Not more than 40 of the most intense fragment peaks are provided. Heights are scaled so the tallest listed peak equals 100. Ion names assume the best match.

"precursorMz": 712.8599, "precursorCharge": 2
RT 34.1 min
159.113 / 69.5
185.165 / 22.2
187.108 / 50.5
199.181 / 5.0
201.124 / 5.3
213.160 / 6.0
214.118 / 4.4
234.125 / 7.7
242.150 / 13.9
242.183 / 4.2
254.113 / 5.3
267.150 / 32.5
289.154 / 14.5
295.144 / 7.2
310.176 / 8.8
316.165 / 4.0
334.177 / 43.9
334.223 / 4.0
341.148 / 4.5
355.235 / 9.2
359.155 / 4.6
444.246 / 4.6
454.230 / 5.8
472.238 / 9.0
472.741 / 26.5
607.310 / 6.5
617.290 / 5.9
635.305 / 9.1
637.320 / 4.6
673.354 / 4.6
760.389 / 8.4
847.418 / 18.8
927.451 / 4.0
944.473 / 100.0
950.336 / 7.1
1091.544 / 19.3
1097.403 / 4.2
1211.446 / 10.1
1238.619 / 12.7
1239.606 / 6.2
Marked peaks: y2 +YK at 310.176; y5 +SLY at 673.354; y6 +S at 760.389; y7 +S at 847.418; y8 +P at 944.473; y8++ at 472.741; y9 +F at 1091.544; y10 +F at 1238.619; b2 +SV at 187.108; b3 +F at 334.177; y8-NH3 at 927.451; b3-H2O at 316.165; a2 at 159.113; int SL at 201.124; int FF-CO at 267.150; int FF at 295.144; int PSSS at 359.155; int PSSSL at 472.238; int PSSSLY at 635.305
Interpretation: SVFFPSSSLYYK (0.99)
Mods: none | Formula: C70H97N13O19 | Theoretical neutral mass: 1423.7024 Da | Mass error: +2.0 ppm | Intensity explained: 74% | Cleavages seen: 7 of 11 | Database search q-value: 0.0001 | Precursor neutral mass: 1423.705 Da

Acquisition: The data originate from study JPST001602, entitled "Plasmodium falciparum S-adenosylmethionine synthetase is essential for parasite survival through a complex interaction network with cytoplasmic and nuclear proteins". Experimental condition: organism: Plasmodium falciparum; strain: NF54; extract: streptavidin pull-down of biotinylated proteins; method: nanoLC-MS/MS Orbitrap Exploris 480 DDA positive mode. Protease used: trypsin. Fragmentation = HCD.